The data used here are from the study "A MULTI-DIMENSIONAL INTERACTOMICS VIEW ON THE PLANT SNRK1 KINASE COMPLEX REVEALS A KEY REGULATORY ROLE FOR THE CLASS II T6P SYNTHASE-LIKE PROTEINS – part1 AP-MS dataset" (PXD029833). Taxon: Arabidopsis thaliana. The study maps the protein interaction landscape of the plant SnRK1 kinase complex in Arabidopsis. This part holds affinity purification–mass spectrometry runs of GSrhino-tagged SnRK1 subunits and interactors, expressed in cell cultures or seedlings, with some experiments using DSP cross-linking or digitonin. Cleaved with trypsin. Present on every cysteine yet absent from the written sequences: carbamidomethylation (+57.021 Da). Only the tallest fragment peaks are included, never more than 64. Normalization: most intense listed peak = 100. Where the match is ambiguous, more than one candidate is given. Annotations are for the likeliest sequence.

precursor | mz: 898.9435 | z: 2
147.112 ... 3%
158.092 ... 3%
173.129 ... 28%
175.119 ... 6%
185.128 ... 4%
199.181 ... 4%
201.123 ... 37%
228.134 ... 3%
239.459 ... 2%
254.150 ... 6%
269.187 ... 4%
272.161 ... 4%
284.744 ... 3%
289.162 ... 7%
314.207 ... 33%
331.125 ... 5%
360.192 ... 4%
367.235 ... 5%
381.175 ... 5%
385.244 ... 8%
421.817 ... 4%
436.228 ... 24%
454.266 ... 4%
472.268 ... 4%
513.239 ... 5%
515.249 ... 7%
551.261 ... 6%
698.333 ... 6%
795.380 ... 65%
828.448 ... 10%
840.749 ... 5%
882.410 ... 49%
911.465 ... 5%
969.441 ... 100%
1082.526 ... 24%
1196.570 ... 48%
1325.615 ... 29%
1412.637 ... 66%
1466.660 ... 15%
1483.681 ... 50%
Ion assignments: y1-NH3 158.092, a2 173.129, y1 175.119, int IA 185.128, b2 201.123, int NL 228.134, int IAS-H2O 254.150, int IAS 272.161, y2 289.162, b3 314.207, int SEN 331.125, b4-H2O 367.235, b4 385.244, y3 436.228, b5-H2O 454.266, y4 551.261, y5 698.333, y6 795.380, b8 828.448, y7 882.410, y8 969.441, y9 1082.526, y10 1196.570, y11 1325.615, y12 1412.637, y13-NH3 1466.660, y13 1483.681
Matches:
1) SIIASENLSSPFDFNR (near certain)
Formula: C79H121N21O27
Calculated monoisotopic mass: 1795.8741 Da
Bond coverage: 14 of 15
Precursor neutral mass: 1795.872 Da
Order not shown by the fragments: S1-I2